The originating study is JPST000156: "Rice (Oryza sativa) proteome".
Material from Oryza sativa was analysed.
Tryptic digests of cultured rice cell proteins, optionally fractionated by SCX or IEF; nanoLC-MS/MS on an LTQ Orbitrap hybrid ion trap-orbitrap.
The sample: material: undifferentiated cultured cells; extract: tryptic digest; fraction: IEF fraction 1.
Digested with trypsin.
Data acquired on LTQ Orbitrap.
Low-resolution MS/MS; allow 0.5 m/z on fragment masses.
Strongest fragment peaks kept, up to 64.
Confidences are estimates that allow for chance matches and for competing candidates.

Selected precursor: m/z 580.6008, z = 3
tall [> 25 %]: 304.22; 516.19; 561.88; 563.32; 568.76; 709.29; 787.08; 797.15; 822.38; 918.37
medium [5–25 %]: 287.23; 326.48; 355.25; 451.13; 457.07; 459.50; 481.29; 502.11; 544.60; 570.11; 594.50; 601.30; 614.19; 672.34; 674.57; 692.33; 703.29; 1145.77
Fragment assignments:
- 355.25: y5++
- 451.13: b9-H2O++ or b9-NH3++
- 459.50: b9++
- 516.19: b10++
- 570.11: y9++
- 601.30: b6
- 672.34: b7
- 692.33: y5-NH3
- 709.29: y5
- 797.15: b14++
- 822.38: y6
- 918.37: b9
Interpretation: SAEEALADMIDWFNK, probability 90%
Mods: none; Explained intensity: 46%; Bond coverage: 5 of 14; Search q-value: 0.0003; Observed mass: 1738.781 Da; Residues the ladder does not order: S1-L6, D8-M9, D11-N14